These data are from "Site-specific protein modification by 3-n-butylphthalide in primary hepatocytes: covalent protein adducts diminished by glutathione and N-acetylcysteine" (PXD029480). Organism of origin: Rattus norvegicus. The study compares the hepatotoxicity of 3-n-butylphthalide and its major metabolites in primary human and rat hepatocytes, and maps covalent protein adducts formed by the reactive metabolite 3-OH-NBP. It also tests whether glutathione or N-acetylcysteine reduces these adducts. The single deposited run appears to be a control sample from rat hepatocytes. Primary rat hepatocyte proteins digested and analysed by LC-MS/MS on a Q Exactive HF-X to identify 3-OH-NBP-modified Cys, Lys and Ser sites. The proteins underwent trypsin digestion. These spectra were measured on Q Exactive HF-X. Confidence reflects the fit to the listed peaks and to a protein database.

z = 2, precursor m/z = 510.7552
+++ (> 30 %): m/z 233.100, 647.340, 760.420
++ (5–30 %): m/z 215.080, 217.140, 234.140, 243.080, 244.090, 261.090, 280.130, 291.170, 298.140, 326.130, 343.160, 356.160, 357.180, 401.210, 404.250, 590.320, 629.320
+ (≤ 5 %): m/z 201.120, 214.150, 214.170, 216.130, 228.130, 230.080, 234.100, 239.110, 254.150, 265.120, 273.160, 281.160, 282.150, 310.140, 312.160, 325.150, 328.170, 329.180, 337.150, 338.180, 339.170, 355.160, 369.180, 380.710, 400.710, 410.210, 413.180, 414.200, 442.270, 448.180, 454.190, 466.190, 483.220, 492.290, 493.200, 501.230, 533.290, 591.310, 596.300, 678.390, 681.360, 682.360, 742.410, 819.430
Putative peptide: EMLGGELGSK
Conf.: 99%
Modified residues: none | Formula: C42H73N11O16S | Calculated monoisotopic mass: 1019.4957 Da | Precursor mass error: +0.1 ppm | Backbone bonds with an ion: 6 of 9 | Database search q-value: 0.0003 | Taxon: Rattus norvegicus | Observed mass: 1019.496 Da | Peptide ends: one end was not made by the enzyme | Residues the ladder does not order: E1-M2, G8-K10
Assigned peaks: 216.13 [y2-H2O], 233.10 [a2], 243.08 [b2-H2O], 261.09 [b2], 273.16 [y3-H2O], 291.17 [y3], 356.16 [b3-H2O], 380.71 [y8 2+], 404.25 [y4], 413.18 [b4-H2O], 533.29 [y5], 590.32 [y6], 629.32 [y7-H2O], 647.34 [y7], 742.41 [y8-H2O], 760.42 [y8]